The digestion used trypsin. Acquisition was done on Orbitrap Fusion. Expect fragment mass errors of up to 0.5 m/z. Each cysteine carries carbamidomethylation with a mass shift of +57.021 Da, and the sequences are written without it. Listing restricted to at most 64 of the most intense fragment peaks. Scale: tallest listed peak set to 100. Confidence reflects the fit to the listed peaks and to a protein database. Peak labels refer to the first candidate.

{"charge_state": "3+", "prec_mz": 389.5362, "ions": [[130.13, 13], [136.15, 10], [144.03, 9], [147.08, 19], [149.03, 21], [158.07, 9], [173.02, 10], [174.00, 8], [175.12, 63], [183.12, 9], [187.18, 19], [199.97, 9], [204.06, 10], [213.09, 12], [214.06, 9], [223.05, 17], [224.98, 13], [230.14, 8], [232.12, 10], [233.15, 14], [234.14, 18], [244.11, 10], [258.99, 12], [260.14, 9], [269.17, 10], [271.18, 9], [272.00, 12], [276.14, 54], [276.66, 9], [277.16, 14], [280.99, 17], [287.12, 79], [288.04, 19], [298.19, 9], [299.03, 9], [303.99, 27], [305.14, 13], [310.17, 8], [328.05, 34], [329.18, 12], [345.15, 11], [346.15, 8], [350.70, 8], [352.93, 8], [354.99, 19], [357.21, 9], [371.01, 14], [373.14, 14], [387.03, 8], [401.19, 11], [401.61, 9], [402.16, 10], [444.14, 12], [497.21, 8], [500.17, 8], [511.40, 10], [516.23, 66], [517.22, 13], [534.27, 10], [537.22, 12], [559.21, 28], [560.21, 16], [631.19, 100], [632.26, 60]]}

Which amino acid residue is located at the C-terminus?
That is arginine (R).

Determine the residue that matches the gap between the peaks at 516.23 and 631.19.
The gap is 114.96, which matches aspartate (D), residue mass 115.03.

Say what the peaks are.
158.07 → y1-17
175.12 → y1
276.14 → y2
287.12 → b2-17
401.19 → b3
516.23 → b4
517.22 → b4+i
631.19 → b5

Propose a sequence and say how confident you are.
FRPDDFLTR (high, 95%)

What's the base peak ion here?
The ion observed at m/z 631.19 is b5. It represents the first 5 residues (FRPDD), charge 1+.